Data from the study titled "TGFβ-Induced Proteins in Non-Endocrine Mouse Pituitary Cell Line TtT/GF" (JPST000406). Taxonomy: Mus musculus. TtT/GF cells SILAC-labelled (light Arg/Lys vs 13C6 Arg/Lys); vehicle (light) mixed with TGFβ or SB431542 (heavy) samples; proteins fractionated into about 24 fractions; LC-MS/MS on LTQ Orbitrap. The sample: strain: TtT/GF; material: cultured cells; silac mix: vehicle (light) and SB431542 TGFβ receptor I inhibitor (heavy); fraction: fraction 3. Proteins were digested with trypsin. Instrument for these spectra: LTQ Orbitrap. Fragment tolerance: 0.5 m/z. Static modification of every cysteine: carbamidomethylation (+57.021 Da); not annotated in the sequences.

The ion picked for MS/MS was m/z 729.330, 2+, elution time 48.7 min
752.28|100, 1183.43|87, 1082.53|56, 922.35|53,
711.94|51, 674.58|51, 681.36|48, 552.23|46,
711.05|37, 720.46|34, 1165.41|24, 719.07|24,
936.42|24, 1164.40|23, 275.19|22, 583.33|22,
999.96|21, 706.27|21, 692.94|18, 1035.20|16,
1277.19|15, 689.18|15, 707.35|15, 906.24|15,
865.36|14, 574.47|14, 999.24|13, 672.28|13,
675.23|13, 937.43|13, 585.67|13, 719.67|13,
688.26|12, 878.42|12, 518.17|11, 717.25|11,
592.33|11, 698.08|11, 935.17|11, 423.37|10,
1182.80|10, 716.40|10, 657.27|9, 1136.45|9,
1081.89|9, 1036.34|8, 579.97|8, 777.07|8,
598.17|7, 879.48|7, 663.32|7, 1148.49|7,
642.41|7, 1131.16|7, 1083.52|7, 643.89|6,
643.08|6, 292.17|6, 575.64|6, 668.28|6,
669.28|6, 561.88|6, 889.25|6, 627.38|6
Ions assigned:
* 423.37 = y3
* 552.23 = y4
* 681.36 = y5
* 752.28 = y6
* 865.36 = y7
* 922.35 = y8
* 1082.53 = y9
* 1183.43 = y10
* 592.33 = y10++
* 672.28 = y11++
* 275.19 = b2
* 706.27 = b6
* 777.07 = b7
* 906.24 = b8
* 1035.20 = b9
* 1148.49 = b10
* 292.17 = y2-H2O
* 1165.41 = y10-H2O
* 518.17 = b4-H2O
* 688.26 = b6-H2O
* 689.18 = b6-NH3
* 889.25 = b8-NH3
* 1131.16 = b10-NH3
* 720.46 = precursor-H2O++
* 1036.34 = b9 isotope
* 1083.52 = y9 isotope
Match: NCTCGLAEELER(+6)
Conf.: 99%
Modifications: a heavy SILAC label on R12
Elemental formula: C50[13C]6H94N18O23S2
Matched intensity: 54%
Source protein: Anamorsin (Ciapin1, Q8WTY4)
Position in protein: 246-257
Precursor neutral mass: 1456.645 Da